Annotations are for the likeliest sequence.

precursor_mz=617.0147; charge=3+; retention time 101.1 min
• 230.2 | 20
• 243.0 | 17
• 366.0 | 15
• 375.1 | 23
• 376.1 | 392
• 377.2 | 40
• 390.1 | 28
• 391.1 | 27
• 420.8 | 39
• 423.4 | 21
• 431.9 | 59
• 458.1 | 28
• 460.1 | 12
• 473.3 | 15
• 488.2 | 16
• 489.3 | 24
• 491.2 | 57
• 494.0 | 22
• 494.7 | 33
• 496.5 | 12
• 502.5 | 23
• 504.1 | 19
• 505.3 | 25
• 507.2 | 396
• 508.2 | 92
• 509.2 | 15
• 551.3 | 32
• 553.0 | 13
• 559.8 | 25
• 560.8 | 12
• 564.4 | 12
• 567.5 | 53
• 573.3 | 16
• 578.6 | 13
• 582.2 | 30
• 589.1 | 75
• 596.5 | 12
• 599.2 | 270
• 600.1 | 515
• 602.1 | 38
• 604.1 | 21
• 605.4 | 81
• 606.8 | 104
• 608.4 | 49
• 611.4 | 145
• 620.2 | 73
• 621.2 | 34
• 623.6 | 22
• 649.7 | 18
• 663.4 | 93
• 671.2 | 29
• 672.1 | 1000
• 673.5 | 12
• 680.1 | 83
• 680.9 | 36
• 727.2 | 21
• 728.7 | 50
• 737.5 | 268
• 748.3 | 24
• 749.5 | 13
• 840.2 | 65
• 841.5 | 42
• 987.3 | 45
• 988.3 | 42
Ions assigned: y1 (376.1), y1+i (377.2), b2 (458.1), y2-H2O (489.3), y6^2 (505.3), y2 (507.2), y2+i (508.2), b8^2 (551.3), y3 (620.2), y3+i (621.2), b10^2 (672.1), b5 (727.2), b11^2 (737.5), y4 (748.3), y4+i (749.5)
First choice: [TMT6plex]-DLPGDLFNQLMK[TMT6plex]
Estimated probability: 99%
Runners-up: -
Chemical formula: C78[13C]8H139N17[15N]2O23S; Calculated monoisotopic mass: 1848.0221 Da; Share of listed intensity explained: 50%; Bonds covered: 7 of 11; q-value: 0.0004; Protein: Trafficking protein particle complex subunit 13 (Trappc13, Q3TIR1); Taxon: Mus musculus

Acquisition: Sample from Mus musculus. The digest was prepared with trypsin. Note that fragmentation was by CID. Expect fragment mass errors of up to 0.5 m/z.